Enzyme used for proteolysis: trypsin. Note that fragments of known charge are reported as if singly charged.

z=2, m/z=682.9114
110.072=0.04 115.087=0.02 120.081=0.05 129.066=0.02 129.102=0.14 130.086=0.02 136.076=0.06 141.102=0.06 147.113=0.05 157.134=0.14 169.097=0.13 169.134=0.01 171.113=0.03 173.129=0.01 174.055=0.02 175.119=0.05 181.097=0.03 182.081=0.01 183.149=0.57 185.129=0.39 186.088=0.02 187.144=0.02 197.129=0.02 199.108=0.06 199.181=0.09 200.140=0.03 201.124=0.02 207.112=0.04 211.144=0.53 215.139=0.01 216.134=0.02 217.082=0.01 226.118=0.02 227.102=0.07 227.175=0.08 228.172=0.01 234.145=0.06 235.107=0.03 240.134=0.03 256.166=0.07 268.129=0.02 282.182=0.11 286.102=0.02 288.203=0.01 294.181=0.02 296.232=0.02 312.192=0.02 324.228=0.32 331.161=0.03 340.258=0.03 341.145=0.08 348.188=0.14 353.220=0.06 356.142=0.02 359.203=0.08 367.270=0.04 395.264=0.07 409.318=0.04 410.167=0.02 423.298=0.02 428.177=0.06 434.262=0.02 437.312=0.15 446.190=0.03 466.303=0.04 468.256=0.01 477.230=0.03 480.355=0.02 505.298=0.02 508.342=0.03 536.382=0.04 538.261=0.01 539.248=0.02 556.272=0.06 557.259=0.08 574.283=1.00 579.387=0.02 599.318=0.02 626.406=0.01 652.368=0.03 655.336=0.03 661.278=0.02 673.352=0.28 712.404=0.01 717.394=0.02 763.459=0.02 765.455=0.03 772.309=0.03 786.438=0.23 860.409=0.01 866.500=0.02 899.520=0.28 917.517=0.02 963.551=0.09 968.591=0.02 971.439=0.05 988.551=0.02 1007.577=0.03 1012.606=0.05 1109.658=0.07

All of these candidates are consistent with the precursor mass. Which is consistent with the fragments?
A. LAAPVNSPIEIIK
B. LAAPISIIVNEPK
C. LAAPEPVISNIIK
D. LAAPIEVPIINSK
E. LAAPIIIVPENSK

E fits best. Matched b and y ions per candidate: 6 for A, 8 for B, 6 for C, 10 for D and 15 for E.

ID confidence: secure, 99%
Fragment assignments: 147.113 = y1, 234.145 = y2, 348.188 = y3, 477.230 = y4, 574.283 = y5, 673.352 = y6, 786.438 = y7, 899.520 = y8, 1012.606 = y9, 1109.658 = y10, 185.129 = b2, 256.166 = b3, 353.220 = b4, 466.303 = b5, 579.387 = b6, 129.102 = y1-H2O, 130.086 = y1-NH3, 216.134 = y2-H2O, 331.161 = y3-NH3, 556.272 = y5-H2O, 557.259 = y5-NH3, 655.336 = y6-H2O, 157.134 = a2, 228.172 = a3, 141.102 = internal-AP-CO, 169.097 = internal-AP, 169.134 = internal-VP-CO, 183.149 = internal-PI-CO, 197.129 = internal-VP, 199.108 = internal-PE-CO, 199.181 = internal-II-CO, 211.144 = internal-PI, 227.102 = internal-PE, 227.175 = internal-II, 240.134 = internal-AAP, 282.182 = internal-API, 324.228 = internal-PII, 340.258 = internal-III, 341.145 = internal-PEN, 395.264 = internal-APII, 423.298 = internal-IIVP, 428.177 = internal-PENS, 437.312 = internal-PIII, 536.382 = internal-PIIIV